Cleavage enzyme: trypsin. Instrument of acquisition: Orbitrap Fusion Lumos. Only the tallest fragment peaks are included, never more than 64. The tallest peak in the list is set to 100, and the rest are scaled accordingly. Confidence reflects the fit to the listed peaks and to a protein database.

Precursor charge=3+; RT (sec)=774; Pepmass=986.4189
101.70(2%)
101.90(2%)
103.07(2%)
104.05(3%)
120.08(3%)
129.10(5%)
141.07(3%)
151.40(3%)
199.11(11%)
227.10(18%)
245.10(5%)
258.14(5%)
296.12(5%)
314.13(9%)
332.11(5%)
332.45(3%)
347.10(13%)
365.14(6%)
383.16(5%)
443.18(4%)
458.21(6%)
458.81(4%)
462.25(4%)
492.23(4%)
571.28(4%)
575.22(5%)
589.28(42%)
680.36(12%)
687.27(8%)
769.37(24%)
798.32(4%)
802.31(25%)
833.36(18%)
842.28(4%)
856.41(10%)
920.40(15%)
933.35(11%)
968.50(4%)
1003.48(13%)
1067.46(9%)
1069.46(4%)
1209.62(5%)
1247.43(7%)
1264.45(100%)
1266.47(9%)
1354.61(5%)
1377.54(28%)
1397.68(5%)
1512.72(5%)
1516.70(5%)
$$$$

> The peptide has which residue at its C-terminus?
K, lysine.

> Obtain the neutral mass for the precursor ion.
Neutral mass = 3 × (m/z − 1.00728) = 2956.235 Da.

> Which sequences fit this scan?
RWDNDDMTDDIPESSLFSPM(+15.99)PSEEK 99%

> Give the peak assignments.
492.23 is y4, 589.28 is y5, 833.36 is y7, 920.40 is y8, 1067.46 is y9, 1354.61 is y12, 458.21 is b3, 687.27 is b5, 802.31 is b6, 933.35 is b7, 575.22 is b9++, 1264.45 is b10, 1377.54 is b11, 129.10 is y1-H2O, 258.14 is y2-H2O, 571.28 is y5-H2O, 769.37 is y7-CH4SO, 856.41 is y8-CH4SO, 1003.48 is y9-CH4SO, 1069.46 is y19-H2O++, 1247.43 is b10-NH3, 199.11 is PE-CO internal, 227.10 is PE internal, 245.10 is PM(+15.99) internal, 296.12 is PES-H2O internal, 314.13 is PES internal, 332.11 is TDD internal, 443.18 is PSEE internal, 104.05 is immonium M, 120.08 is immonium F

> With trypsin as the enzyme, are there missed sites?
The missed-cleavage count is 1, with no cut after R1.